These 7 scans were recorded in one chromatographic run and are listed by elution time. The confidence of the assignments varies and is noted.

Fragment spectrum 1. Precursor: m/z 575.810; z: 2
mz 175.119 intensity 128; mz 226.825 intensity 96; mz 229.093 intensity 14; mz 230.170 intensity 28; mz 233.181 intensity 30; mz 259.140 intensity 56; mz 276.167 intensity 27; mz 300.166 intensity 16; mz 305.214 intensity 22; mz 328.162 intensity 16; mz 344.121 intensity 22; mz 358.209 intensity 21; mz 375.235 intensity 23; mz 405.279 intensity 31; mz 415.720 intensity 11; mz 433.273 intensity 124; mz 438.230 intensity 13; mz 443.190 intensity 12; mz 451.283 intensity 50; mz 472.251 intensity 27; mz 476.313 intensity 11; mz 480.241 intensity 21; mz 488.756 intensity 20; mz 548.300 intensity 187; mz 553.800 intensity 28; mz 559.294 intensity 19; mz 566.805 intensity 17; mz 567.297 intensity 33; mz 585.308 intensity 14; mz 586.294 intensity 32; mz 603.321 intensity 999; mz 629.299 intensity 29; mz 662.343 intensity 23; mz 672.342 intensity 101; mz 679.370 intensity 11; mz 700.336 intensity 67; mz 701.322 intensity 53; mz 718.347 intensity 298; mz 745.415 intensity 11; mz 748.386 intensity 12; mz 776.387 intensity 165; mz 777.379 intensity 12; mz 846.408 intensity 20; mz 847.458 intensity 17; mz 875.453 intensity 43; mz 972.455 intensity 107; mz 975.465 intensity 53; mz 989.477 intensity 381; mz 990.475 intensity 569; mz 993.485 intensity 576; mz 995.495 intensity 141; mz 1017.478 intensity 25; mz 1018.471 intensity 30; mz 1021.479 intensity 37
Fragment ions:
| m/z | ion |
|---|---|
| 175.119 | y1 |
| 276.167 | y2 |
| 375.235 | y3 |
| 603.321 | y6 |
| 718.347 | y7 |
| 433.273 | b1 |
| 548.300 | b2 |
| 662.343 | b4 |
| 776.387 | b5 |
| 875.453 | b6 |
| 259.140 | y2-NH3 |
| 358.209 | y3-NH3 |
| 472.251 | y4-NH3 |
| 585.308 | y6-H2O |
| 586.294 | y6-NH3 |
| 700.336 | y7-H2O |
| 701.322 | y7-NH3 |
| 405.279 | a1 |
| 748.386 | a5 |
| 847.458 | a6 |
| 566.805 | precursor-H2O^2+ |
| 567.297 | precursor-NH3^2+ |
| 229.093 | int(GGN) |
| 328.162 | int(GGNV) |
| 344.121 | int(N[Deamidated]GGN) |
| 305.214 | tag ion |
Plausible peptides:
1. [TMTpro]-QN[Deamidated]GGNVTR (prob. 0.99)
Modifications: a TMTpro tag on the N-terminus and deamidation on N2
Chemical formula: C40[13C]7H80N14[15N]2O17
Theoretical neutral mass: 1149.6063 Da
Bond coverage: 6 of 7
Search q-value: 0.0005

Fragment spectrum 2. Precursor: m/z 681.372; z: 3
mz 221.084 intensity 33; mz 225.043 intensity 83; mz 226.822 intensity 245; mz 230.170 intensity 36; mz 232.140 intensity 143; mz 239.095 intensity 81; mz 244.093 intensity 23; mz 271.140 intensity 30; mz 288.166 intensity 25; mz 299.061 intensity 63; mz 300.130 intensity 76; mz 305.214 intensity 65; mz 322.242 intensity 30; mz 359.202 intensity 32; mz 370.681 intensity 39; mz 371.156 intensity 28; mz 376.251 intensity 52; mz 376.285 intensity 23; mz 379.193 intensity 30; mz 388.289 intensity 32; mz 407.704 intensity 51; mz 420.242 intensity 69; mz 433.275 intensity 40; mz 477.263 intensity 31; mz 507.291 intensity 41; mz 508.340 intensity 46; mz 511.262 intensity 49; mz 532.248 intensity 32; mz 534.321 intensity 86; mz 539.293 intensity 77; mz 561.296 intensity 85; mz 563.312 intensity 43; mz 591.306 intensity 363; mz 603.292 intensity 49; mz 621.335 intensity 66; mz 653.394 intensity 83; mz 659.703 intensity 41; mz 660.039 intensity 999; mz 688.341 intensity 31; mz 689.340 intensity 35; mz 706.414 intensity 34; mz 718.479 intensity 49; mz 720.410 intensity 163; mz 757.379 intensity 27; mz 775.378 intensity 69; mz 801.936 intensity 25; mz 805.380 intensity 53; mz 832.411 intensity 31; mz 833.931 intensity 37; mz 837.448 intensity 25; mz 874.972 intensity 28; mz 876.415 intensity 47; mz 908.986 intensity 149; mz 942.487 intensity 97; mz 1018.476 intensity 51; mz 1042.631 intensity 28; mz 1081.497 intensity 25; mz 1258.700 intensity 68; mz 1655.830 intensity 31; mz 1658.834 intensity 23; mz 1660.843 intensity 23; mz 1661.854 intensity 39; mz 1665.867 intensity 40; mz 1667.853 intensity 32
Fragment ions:
| m/z | ion |
|---|---|
| 288.166 | y2 |
| 359.202 | y3 |
| 603.292 | y5 |
| 833.931 | y12^2+ |
| 376.251 | b1 |
| 507.291 | b2 |
| 621.335 | b3 |
| 271.140 | y2-NH3 |
| 539.293 | y5-CH4SO |
| 1042.631 | y7-CH4SO |
| 1258.700 | y9-CH4SO |
| 801.936 | y12-CH4SO^2+ |
| 660.039 | precursor-CH4SO^3+ |
| 305.214 | tag ion |
Plausible peptides:
1. [TMTpro]-AMNVSEAK[TMTpro]PM[Oxidation]AP[Oxidation]R (prob. 0.35)

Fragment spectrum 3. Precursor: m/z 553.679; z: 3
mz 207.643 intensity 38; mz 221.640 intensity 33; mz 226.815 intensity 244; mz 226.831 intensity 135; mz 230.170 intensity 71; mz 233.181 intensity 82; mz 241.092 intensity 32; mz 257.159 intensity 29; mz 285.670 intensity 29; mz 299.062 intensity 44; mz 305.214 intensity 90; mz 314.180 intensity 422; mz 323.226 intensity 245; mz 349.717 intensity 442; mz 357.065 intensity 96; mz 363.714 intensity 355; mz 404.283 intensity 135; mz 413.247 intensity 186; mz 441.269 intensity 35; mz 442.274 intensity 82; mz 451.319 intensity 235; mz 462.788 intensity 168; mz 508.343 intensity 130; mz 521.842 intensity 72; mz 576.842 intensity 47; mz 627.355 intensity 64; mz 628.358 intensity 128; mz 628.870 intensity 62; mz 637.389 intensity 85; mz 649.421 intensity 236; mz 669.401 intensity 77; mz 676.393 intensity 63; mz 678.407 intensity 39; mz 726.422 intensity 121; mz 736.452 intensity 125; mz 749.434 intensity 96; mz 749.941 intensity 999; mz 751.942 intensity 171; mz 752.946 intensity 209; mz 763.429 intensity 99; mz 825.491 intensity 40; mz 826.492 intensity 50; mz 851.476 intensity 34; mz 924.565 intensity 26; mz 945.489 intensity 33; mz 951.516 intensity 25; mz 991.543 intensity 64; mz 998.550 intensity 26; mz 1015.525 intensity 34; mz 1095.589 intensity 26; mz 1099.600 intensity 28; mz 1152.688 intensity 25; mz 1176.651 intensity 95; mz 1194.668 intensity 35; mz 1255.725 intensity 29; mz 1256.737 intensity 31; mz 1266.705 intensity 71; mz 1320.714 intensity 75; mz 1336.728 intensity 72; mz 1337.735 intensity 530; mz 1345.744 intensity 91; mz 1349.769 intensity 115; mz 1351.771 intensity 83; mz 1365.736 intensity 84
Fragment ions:
| m/z | ion |
|---|---|
| 451.319 | y1 |
| 649.421 | y3 |
| 442.274 | b1 |
| 221.640 | b1^2+ |
| 257.159 | b2^2+ |
| 285.670 | b3^2+ |
| 627.355 | b4 |
| 314.180 | b4^2+ |
| 726.422 | b5 |
| 363.714 | b5^2+ |
| 825.491 | b6 |
| 413.247 | b6^2+ |
| 305.214 | tag ion |
| 628.358 | b4 iso1 |
| 826.492 | b6 iso1 |
Plausible peptides:
1. [TMTpro]-HAGGVVIAPTK[TMTpro] with an M+1 precursor (prob. 0.98)
Modifications: a TMTpro tag on the N-terminus and a TMTpro tag on K11
Chemical formula: C63[13C]14H130N16[15N]4O19
Theoretical neutral mass: 1657.0172 Da
Bond coverage: 8 of 10
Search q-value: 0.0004

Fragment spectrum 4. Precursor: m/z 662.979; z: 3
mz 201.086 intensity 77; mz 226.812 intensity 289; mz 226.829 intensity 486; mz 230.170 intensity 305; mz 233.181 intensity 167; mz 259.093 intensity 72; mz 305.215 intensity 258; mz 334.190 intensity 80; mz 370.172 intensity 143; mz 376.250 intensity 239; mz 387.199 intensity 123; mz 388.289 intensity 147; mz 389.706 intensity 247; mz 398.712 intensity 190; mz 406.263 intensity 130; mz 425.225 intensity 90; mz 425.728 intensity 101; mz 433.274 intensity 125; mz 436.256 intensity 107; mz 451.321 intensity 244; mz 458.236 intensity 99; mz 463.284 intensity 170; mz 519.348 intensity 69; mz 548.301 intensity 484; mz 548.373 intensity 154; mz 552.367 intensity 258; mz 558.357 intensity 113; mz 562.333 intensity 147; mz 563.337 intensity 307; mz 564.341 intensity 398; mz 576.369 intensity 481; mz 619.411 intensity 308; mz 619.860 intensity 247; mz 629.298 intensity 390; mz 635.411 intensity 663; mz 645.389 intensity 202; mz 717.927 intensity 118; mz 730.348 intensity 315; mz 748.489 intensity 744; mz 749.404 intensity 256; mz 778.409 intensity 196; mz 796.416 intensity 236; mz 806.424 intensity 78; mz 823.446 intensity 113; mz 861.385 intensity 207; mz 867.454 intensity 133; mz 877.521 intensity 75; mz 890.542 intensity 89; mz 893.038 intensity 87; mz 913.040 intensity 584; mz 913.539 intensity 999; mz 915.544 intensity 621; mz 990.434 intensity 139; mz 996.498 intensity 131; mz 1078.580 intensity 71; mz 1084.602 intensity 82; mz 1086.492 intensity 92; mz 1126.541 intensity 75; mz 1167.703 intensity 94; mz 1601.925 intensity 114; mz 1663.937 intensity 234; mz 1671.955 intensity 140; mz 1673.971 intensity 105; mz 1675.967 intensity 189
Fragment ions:
| m/z | ion |
|---|---|
| 387.199 | y3 |
| 458.236 | y4 |
| 629.298 | y6 |
| 730.348 | y7 |
| 861.385 | y8 |
| 990.434 | y9 |
| 433.274 | b1 |
| 548.301 | b2 |
| 796.416 | b4 |
| 867.454 | b5 |
| 996.498 | b6 |
| 370.172 | y3-NH3 |
| 778.409 | b4-H2O |
| 305.215 | tag ion |
Plausible peptides:
1. [TMTpro]-QDFTAEEMTGNAPDR with an M+1 precursor (prob. 0.99)
Modifications: a TMTpro tag on the N-terminus
Chemical formula: C76[13C]7H129N21[15N]2O31S
Theoretical neutral mass: 1984.9121 Da
Bond coverage: 10 of 14
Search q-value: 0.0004

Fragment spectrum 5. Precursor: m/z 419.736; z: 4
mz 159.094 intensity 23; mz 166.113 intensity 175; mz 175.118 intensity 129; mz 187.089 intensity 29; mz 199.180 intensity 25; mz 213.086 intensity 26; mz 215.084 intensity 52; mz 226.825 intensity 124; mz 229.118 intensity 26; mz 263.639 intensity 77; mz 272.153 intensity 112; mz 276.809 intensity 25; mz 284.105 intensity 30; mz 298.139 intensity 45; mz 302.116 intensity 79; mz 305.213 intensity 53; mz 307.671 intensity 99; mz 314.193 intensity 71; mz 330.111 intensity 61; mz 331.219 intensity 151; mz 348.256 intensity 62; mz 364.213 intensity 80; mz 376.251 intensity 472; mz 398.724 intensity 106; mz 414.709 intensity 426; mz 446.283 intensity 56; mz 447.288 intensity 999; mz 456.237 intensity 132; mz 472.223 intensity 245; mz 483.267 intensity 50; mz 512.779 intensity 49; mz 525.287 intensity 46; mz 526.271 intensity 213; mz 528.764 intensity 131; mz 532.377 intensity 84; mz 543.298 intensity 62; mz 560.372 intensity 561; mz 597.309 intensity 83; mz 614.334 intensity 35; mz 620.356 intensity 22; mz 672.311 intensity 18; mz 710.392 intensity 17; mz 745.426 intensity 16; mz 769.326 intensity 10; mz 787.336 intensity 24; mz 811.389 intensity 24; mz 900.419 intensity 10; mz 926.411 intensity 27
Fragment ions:
| m/z | ion |
|---|---|
| 175.118 | y1 |
| 331.219 | y2 |
| 166.113 | y2^2+ |
| 543.298 | y4 |
| 272.153 | y4^2+ |
| 614.334 | y5 |
| 307.671 | y5^2+ |
| 364.213 | y6^2+ |
| 376.251 | b1 |
| 447.288 | b2 |
| 560.372 | b3 |
| 314.193 | y2-NH3 |
| 525.287 | y4-H2O |
| 526.271 | y4-NH3 |
| 263.639 | y4-NH3^2+ |
| 597.309 | y5-NH3 |
| 710.392 | y6-NH3 |
| 348.256 | a1 |
| 532.377 | a3 |
| 213.086 | int(PD) |
| 229.118 | int(ID) |
| 305.213 | tag ion |
Plausible peptides:
1. [TMTpro]-AALIDC[Carbamidomethyl]LAPDRR with an M+1 precursor (prob. 0.99)
Modifications: a TMTpro tag on the N-terminus and carbamidomethylation on C6
Chemical formula: C65[13C]7H124N20[15N]2O21S
Theoretical neutral mass: 1673.9208 Da
Bond coverage: 8 of 11
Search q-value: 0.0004

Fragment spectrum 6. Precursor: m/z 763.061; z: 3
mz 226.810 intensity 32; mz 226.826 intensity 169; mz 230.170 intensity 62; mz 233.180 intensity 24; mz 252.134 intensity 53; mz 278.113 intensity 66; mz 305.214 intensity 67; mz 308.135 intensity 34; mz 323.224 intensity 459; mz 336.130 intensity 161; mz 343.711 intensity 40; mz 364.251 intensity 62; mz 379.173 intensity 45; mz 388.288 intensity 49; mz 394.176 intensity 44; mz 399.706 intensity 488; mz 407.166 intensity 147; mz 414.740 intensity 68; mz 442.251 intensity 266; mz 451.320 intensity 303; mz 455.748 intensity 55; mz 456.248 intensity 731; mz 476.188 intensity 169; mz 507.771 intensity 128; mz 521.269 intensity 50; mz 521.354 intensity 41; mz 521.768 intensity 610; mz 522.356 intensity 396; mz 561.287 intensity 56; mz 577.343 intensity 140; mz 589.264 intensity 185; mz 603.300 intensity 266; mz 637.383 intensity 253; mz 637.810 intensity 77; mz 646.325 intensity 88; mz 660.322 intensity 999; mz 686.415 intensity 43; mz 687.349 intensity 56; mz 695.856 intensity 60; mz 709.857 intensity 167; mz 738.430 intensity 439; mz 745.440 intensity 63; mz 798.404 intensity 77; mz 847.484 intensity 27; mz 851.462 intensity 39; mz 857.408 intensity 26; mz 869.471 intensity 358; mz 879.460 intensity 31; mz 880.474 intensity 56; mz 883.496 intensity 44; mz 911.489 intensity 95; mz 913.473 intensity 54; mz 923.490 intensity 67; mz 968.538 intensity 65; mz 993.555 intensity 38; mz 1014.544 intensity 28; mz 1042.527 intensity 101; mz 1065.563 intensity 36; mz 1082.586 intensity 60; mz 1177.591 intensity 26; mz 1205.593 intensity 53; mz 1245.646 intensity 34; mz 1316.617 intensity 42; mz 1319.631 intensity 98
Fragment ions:
| m/z | ion |
|---|---|
| 451.320 | y1 |
| 522.356 | y2 |
| 637.383 | y3 |
| 738.430 | y4 |
| 869.471 | y5 |
| 968.538 | y6 |
| 1082.586 | y7 |
| 1245.646 | y8 |
| 798.404 | b5 |
| 399.706 | b5^2+ |
| 911.489 | b6 |
| 456.248 | b6^2+ |
| 1042.527 | b7 |
| 521.768 | b7^2+ |
| 1205.593 | b8 |
| 603.300 | b8^2+ |
| 1319.631 | b9 |
| 660.322 | b9^2+ |
| 709.857 | b10^2+ |
| 851.462 | y5-H2O |
| 1065.563 | y7-NH3 |
| 883.496 | a6 |
| 1177.591 | a8 |
| 278.113 | int(YN) |
| 305.214 | tag ion |
Plausible peptides:
1. [TMTpro]-Q[Ammonia-loss]SHASIMYNVMTDAK[TMTpro] (prob. 0.70)

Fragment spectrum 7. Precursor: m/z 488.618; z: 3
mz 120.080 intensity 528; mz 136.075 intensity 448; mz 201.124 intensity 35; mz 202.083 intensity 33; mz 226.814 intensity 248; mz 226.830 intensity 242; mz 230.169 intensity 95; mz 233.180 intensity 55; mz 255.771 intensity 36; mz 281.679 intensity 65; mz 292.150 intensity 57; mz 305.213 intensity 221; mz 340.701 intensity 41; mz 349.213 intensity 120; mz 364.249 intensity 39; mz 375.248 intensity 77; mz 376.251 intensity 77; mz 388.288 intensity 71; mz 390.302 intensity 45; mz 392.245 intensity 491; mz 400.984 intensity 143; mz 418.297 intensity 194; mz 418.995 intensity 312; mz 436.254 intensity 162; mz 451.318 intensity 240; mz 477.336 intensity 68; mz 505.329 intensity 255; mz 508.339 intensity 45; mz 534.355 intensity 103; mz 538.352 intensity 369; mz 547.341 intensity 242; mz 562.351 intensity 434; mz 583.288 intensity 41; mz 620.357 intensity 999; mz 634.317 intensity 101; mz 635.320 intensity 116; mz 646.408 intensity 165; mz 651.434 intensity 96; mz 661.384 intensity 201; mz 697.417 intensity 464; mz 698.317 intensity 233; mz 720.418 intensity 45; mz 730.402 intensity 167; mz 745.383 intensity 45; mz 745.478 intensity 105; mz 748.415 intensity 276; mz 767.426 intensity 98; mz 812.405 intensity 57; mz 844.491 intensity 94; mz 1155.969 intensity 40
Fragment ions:
| m/z | ion |
|---|---|
| 451.318 | y1 |
| 534.355 | y2 |
| 697.417 | y3 |
| 349.213 | y3^2+ |
| 844.491 | y4 |
| 392.245 | b1 |
| 505.329 | b2 |
| 620.357 | b3 |
| 767.426 | b4 |
| 340.701 | y3-NH3^2+ |
| 364.249 | a1 |
| 477.336 | a2 |
| 120.080 | Imm-F |
| 136.075 | Imm-Y |
| 305.213 | tag ion |
Plausible peptides:
1. [TMTpro]-SIDFYT[Dehydrated]K[TMTpro] (prob. 0.90)
Modifications: a TMTpro tag on the N-terminus, dehydration on T6 and a TMTpro tag on K7
Chemical formula: C57[13C]14H108N10[15N]4O18
Theoretical neutral mass: 1462.8317 Da
Bond coverage: 6 of 6
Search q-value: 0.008

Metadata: The enzyme used for digestion was trypsin. The data come from Orbitrap Fusion Lumos.